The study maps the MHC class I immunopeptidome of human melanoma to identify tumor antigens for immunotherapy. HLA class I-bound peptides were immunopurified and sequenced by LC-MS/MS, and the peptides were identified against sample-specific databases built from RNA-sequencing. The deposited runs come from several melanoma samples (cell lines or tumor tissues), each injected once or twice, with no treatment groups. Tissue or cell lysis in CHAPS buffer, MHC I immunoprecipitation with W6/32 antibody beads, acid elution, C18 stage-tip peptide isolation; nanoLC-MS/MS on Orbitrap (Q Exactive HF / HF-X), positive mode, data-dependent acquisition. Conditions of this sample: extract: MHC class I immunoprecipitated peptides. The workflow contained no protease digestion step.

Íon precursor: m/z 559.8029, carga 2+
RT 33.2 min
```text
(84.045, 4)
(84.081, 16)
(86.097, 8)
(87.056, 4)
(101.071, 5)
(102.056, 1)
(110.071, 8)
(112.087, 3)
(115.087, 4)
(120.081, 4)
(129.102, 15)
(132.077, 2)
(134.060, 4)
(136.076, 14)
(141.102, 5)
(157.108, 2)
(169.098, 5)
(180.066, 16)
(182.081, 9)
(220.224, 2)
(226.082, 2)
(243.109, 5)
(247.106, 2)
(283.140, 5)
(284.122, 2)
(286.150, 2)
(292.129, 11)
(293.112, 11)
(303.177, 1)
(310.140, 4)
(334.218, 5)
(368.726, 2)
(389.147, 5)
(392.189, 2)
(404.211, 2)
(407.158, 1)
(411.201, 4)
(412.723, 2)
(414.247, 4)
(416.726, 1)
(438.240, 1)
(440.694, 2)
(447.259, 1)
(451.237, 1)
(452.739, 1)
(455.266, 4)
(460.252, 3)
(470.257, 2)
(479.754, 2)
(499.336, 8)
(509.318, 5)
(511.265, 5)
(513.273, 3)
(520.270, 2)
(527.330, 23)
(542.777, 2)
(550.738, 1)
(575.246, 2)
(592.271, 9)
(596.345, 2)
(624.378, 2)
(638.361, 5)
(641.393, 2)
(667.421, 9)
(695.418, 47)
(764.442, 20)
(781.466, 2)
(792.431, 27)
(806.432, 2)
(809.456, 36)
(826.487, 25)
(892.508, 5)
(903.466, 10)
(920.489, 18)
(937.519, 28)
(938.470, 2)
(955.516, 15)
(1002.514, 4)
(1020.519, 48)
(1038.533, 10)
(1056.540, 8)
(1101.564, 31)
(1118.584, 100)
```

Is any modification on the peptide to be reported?
None to report.

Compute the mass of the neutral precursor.
First m/z − 1.00728, then × 2: 1117.591 Da.

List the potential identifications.
REKLPANQY - 0.99

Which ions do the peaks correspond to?
84.05 → Imm-E-H2O
84.08 → Imm-K-NH3
86.10 → Imm-L/I
87.06 → Imm-N
101.07 → Imm-Q
102.06 → Imm-E
112.09 → Imm-R-NH3
136.08 → Imm-Y
182.08 → y1
283.14 → internal PAN
286.15 → b2
292.13 → y2-H2O
293.11 → y2-NH3
310.14 → y2
407.16 → y3-NH3
414.25 → b3
460.25 → b8-H2O++
499.34 → a4
509.32 → b4-H2O
527.33 → b4
575.25 → y5-NH3
592.27 → y5
624.38 → b5
667.42 → a6
695.42 → b6
781.47 → a7
792.43 → b7-NH3
809.46 → b7
920.49 → b8-NH3
937.52 → b8

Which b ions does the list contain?
b2, b3, b4, b5, b6, b7 and b8.

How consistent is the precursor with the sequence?
m/z (calc) = 559.8013; error = +2.9 ppm.